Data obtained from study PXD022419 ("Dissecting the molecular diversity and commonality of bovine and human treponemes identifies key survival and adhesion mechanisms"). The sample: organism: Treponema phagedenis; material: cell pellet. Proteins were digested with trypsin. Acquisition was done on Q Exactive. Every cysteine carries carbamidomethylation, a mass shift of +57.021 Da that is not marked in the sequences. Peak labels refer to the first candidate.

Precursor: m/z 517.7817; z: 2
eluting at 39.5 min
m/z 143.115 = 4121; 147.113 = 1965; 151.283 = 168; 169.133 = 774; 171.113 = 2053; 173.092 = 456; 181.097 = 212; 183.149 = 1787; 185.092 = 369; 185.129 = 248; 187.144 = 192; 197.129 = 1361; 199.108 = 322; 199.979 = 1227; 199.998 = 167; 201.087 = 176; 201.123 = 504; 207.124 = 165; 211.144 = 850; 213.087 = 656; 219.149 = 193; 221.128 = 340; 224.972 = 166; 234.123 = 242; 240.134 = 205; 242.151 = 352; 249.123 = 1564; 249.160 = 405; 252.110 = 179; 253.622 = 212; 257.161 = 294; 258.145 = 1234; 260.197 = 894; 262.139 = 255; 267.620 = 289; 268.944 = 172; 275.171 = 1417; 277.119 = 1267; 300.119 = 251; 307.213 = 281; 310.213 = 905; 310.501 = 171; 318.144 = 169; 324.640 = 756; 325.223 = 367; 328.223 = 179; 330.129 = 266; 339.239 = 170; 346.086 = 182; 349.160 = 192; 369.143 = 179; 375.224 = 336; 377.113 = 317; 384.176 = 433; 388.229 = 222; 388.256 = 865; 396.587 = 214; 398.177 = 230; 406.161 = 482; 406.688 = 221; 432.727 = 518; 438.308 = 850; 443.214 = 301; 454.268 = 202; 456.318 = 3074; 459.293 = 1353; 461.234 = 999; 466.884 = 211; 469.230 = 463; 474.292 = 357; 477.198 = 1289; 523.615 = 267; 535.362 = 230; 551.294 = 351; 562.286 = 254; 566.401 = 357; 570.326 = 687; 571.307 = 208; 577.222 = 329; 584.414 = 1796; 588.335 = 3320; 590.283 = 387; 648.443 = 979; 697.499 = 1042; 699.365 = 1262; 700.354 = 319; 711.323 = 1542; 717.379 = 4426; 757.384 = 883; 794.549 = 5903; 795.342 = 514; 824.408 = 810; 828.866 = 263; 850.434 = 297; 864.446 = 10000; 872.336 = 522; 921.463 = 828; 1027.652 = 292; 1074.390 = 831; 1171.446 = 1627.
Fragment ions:
147.113  y1 +K
275.171  y2 +Q
388.256  y3 +L
459.293  y4 +A
588.335  y5 +E
717.379  y6 +E
864.446  y7 +F
432.727  y7²⁺
171.113  b2 +AV
257.161  y2-H2O
258.145  y2-NH3
570.326  y5-H2O
571.307  y5-NH3
699.365  y6-H2O
700.354  y6-NH3
143.115  a2
330.129  internal-EEA
406.161  internal-FEE
443.214  internal-EEAL
477.198  internal-FEEA
Peptide: AVFEEALQK
Assignment confidence: secure
Lower-ranked matches: n/a
Mass error: +4.3 ppm
Bond coverage: 7 of 8
Neutral mass: 1033.549 Da
Order not fixed by the main ion series: A1-V2
Further peaks fit a co-eluting peptide: TPDSPHNFCTDPIKPVIK [z=4] - b2 199.108, y2 260.197, y4 456.318, y5 584.414, y6 697.499, y7 794.549